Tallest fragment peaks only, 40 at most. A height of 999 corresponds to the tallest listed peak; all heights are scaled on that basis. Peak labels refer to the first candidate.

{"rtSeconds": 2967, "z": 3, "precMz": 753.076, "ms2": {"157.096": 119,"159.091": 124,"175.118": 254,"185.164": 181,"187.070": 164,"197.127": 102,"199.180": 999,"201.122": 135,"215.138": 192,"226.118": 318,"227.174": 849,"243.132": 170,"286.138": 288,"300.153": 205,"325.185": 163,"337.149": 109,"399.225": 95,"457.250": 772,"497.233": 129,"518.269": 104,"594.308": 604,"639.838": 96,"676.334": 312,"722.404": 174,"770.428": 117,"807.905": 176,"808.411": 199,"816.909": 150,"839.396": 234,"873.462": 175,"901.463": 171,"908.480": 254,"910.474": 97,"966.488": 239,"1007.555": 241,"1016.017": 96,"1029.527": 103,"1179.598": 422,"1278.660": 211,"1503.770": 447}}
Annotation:
mz,ion
175.118,y1 +R
457.250,y4 +PNA
594.308,y5 +H
722.404,y6 +K
908.480,y7 +W
1007.555,y8 +V
1179.598,y10 +GD
1278.660,y11 +V
639.838,y11++
1503.770,y13 +PQ
816.909,y14++ +E
873.462,y15++ +I
966.488,y17++ +GE
1016.017,y18++ +V
227.174,b2 +LL
807.905,y14-H2O++
199.180,a2
157.096,int. VG
187.070,int. GE
215.138,int. EI-CO
226.118,int. PQ
243.132,int. EI
286.138,int. VGE
300.153,int. GEI
325.185,int. PQV
399.225,int. LVGE
497.233,int. PQVGD
159.091,imm W
808.411,y14-H2O++ isotope
Sequence: LLVGEIEPQVGDVWKHPNAR
Estimated probability: 99%
Modified residues: none | Matched intensity: 83% | Cleavages seen: 13 of 19 | Protein match: ABC transporter domain-containing protein (PHATRDRAFT_27838, B7G0T6) | Position in protein: 701-720 | Taxon: Phaeodactylum tricornutum | Stretches of unproven order: G4-E5, P8-Q9, G11-D12, P17-A19

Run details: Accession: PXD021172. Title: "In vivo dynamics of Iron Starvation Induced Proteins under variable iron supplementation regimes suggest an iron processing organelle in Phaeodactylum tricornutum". The sample was prepared from Phaeodactylum tricornutum. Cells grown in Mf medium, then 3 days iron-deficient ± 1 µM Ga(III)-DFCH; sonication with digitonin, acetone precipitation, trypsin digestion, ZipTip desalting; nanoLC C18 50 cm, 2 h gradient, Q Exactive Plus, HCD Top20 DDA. Sample details: material: cells. Proteolytic enzyme: trypsin. The measurements were made on Q Exactive Plus.